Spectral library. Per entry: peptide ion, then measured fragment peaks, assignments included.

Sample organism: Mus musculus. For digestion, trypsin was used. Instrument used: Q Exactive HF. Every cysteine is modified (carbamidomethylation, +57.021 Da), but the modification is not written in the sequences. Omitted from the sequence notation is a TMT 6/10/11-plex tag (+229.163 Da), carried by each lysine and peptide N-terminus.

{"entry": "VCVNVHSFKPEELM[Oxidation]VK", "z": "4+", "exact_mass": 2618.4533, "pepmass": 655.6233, "productMz": [110.072, 120.081, 133.043, 136.076, 176.160, 188.160, 225.098, 227.103, 230.171, 248.181, 273.213, 301.244, 313.244, 315.260, 329.239, 330.270, 343.254, 355.221, 356.145, 368.221, 369.219, 376.276, 386.261, 414.292, 433.298, 468.278, 469.760, 471.313, 475.345, 489.270, 489.360, 504.268, 505.335, 513.274, 528.882, 548.325, 558.383, 560.345, 564.372, 572.362, 581.360, 586.397, 588.339, 592.368, 600.372, 619.363, 643.400, 671.468, 674.388, 686.441, 692.435, 699.498, 702.382, 729.425, 737.433, 765.441, 765.970, 773.456, 800.517, 801.449, 809.485, 878.014, 947.507, 1026.607], "abundance": [781, 75, 40, 31, 43, 48, 45, 37, 999, 37, 57, 89, 126, 43, 131, 35, 82, 88, 39, 32, 55, 355, 63, 61, 99, 37, 46, 83, 140, 281, 53, 44, 40, 49, 54, 54, 156, 68, 42, 54, 43, 37, 190, 112, 57, 52, 75, 66, 78, 80, 34, 135, 581, 38, 31, 34, 37, 112, 47, 254, 120, 36, 33, 178], "ion": ["Imm-H", "Imm-F", "Imm-C(cam)", "", "", "", "internal HS", "internal PE", "cleaved tag", "", "", "a1", "", "", "b1", "", "", "", "internal PEE", "", "", "y1", "", "", "", "", "b6 2+", "", "y2", "b2", "", "b7-H2O 2+", "internal FK", "b7 2+", "", "", "y3-CH4SO", "a3", "", "", "", "", "b3", "internal SFK", "", "", "", "y4-CH4SO", "a4", "", "", "", "b4", "internal HSFK", "", "b9 2+", "", "a5", "", "b5", "", "", "", "y7-CH4SO"]}
Chance of being right: 0.99

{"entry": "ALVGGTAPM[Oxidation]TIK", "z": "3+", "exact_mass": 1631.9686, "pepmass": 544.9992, "productMz": [110.072, 120.081, 136.076, 141.066, 153.102, 158.093, 169.134, 175.119, 181.097, 185.092, 187.144, 188.160, 197.129, 198.088, 199.108, 217.102, 230.171, 237.168, 245.096, 273.213, 282.145, 285.695, 288.204, 301.208, 328.133, 328.221, 346.143, 359.212, 376.276, 377.246, 385.752, 386.297, 408.746, 414.292, 417.753, 473.329, 485.366, 489.361, 513.361, 530.657, 536.335, 563.678, 569.354, 570.383, 572.397, 590.409, 599.408, 600.393, 611.038, 627.404, 646.421, 655.436, 673.446, 673.854, 684.357, 684.426, 700.457, 710.441, 728.452, 737.444, 753.485, 770.500, 781.479, 799.490], "abundance": [100, 82, 50, 34, 180, 33, 46, 121, 142, 35, 42, 50, 36, 89, 43, 33, 627, 36, 250, 107, 43, 66, 136, 345, 49, 46, 51, 33, 999, 58, 52, 102, 40, 611, 65, 245, 86, 400, 390, 40, 39, 34, 72, 251, 66, 555, 40, 48, 34, 350, 38, 52, 235, 33, 48, 115, 257, 224, 381, 61, 40, 155, 65, 98], "ion": ["", "", "", "", "", "", "", "", "", "", "", "", "", "", "", "internal PM[Oxidation]-CO", "cleaved tag", "", "internal PM[Oxidation]", "a1", "", "", "", "b1", "internal PM[Oxidation]T-H2O", "", "internal PM[Oxidation]T", "", "y1", "", "y5-CH4SO 2+", "a2", "y5-H2O 2+", "b2", "y5 2+", "", "a3", "y2", "b3", "", "", "", "", "b4", "y3-H2O", "y3", "a5", "", "", "b5", "", "", "y4-CH4SO", "", "", "", "a6", "b6-H2O", "b6", "y4", "", "y5-CH4SO", "b7-H2O", "b7"]}
Chance of being right: 0.99

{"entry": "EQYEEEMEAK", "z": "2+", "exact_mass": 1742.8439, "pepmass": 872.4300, "productMz": [101.071, 102.055, 110.072, 112.087, 120.081, 136.076, 138.055, 155.082, 158.093, 171.077, 173.150, 175.119, 175.157, 176.160, 186.153, 188.160, 215.837, 229.167, 230.170, 238.083, 242.114, 247.197, 248.181, 259.092, 272.172, 273.213, 301.245, 329.239, 331.218, 359.213, 376.276, 400.276, 416.232, 433.298, 447.314, 459.276, 473.330, 487.272, 544.294, 576.355, 617.383, 622.338, 633.377, 650.335, 707.395, 745.483, 745.985, 751.384, 779.379, 808.417, 836.441, 842.483, 880.426, 908.421, 965.480, 1009.465, 1037.465, 1094.526, 1168.503, 1257.582, 1297.552, 1586.731, 1588.735, 1589.735], "abundance": [30, 36, 84, 36, 61, 47, 46, 33, 36, 35, 89, 158, 51, 53, 77, 88, 19, 36, 999, 30, 29, 41, 53, 37, 193, 36, 35, 37, 158, 231, 273, 42, 72, 55, 170, 89, 28, 213, 66, 56, 65, 70, 33, 70, 70, 33, 53, 49, 123, 74, 31, 38, 35, 88, 54, 42, 144, 32, 76, 34, 68, 36, 36, 44], "ion": ["Imm-Q", "Imm-E", "", "", "", "Imm-Y", "", "", "", "", "", "", "", "", "", "", "", "", "cleaved tag", "", "", "", "", "", "", "", "", "", "a1", "b1", "y1", "", "", "", "y2", "a2", "", "b2", "", "y3", "", "a3", "", "b3", "y4", "", "", "a4", "b4", "", "y5", "", "a5", "b5", "y6", "a6", "b6", "y7", "b7", "y8", "b8", "", "", ""]}
Chance of being right: 0.99